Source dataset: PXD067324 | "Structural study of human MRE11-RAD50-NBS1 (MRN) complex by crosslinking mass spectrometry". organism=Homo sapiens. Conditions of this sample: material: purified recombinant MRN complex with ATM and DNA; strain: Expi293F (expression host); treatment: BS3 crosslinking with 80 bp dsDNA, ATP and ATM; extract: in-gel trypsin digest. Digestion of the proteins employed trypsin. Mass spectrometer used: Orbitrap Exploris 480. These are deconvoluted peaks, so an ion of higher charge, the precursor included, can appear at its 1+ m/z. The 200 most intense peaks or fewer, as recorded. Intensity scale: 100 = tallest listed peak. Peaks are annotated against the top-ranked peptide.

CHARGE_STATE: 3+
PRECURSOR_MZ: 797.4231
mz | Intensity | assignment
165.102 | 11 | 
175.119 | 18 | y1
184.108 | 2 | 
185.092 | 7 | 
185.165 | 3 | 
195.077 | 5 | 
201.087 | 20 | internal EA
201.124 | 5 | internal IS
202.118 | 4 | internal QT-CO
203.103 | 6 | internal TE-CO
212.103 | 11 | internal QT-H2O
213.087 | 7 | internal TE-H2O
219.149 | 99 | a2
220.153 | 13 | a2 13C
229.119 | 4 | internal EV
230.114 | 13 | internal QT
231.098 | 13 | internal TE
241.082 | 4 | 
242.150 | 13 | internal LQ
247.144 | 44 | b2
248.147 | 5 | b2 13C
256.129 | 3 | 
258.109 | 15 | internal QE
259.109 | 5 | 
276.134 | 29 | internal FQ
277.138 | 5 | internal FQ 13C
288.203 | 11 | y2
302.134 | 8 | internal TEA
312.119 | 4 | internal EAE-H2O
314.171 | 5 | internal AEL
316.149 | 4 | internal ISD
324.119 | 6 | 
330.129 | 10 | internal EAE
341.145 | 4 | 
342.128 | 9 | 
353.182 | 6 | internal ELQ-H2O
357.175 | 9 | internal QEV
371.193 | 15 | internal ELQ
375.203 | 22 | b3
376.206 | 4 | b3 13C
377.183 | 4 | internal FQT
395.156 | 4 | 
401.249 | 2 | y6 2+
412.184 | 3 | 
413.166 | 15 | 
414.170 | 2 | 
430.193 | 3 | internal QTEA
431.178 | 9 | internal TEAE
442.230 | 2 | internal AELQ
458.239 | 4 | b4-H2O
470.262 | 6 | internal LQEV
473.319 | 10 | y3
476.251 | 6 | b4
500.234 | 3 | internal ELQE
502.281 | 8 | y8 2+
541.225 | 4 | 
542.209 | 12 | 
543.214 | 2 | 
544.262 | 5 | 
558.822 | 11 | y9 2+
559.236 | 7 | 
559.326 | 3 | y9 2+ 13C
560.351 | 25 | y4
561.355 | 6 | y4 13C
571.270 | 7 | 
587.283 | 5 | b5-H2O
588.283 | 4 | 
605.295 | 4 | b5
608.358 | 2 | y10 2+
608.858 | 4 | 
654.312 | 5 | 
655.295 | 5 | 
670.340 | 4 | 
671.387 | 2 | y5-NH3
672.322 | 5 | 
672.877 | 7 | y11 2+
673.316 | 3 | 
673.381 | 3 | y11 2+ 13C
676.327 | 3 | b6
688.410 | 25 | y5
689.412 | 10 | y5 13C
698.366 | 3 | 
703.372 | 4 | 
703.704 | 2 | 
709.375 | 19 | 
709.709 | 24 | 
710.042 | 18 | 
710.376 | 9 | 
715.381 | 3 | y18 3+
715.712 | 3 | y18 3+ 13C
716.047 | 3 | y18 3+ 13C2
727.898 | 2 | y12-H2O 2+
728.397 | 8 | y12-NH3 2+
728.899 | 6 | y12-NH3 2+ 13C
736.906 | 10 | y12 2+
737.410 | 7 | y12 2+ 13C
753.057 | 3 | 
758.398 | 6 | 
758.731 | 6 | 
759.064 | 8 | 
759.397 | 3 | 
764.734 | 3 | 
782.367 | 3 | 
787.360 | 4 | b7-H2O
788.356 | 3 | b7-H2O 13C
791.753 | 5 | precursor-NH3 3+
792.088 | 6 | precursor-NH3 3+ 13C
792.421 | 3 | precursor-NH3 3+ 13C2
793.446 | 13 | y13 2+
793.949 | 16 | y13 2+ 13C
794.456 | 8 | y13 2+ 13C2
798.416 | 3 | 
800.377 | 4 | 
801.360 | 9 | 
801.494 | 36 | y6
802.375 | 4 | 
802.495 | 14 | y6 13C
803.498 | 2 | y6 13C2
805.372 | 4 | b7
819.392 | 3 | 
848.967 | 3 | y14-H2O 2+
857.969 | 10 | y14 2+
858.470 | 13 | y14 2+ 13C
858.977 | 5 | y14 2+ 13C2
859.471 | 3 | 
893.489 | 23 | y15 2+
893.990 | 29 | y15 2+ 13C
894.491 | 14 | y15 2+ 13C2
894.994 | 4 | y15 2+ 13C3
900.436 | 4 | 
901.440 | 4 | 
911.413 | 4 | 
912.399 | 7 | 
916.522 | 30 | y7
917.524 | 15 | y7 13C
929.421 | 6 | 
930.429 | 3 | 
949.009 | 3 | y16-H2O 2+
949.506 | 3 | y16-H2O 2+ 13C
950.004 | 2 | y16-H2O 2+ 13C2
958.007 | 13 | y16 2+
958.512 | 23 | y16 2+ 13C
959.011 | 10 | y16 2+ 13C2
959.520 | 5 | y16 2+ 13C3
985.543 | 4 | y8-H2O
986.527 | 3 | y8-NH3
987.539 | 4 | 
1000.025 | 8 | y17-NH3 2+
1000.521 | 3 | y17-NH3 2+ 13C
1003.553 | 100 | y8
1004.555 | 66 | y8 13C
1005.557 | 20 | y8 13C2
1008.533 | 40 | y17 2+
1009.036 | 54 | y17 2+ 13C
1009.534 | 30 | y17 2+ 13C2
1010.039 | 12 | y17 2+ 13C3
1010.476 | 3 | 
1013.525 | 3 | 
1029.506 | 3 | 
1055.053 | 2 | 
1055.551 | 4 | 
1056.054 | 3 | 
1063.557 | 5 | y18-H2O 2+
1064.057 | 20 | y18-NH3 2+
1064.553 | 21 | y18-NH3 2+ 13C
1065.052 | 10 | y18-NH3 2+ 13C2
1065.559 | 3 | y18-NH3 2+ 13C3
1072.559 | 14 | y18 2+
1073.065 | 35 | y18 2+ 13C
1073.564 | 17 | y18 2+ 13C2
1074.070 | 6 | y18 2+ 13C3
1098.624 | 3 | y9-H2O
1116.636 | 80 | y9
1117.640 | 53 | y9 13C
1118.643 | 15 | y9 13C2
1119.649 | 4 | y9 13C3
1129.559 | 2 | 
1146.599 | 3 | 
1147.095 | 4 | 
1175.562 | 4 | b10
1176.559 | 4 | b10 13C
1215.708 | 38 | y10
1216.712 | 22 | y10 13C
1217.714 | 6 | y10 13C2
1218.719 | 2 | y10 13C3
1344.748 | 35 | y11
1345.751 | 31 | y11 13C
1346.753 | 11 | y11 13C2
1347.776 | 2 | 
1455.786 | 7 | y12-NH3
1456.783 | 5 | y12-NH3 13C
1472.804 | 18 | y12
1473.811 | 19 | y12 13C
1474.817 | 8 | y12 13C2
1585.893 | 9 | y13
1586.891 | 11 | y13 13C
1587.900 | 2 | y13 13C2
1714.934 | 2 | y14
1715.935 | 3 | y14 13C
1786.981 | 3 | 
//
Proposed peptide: VFQTEAELQEVISDLQSK[+57.0215]LR
How sure: fairly high, 90%
Modified residues: carbamidomethylation on K18 | Molecular formula: C104H172N28O36 | Calculated monoisotopic mass: 2389.2489 Da | Error: -0.6 ppm | Backbone bonds with an ion: 18 of 19 | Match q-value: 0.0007 | Order not fixed by the main ion series: V1-F2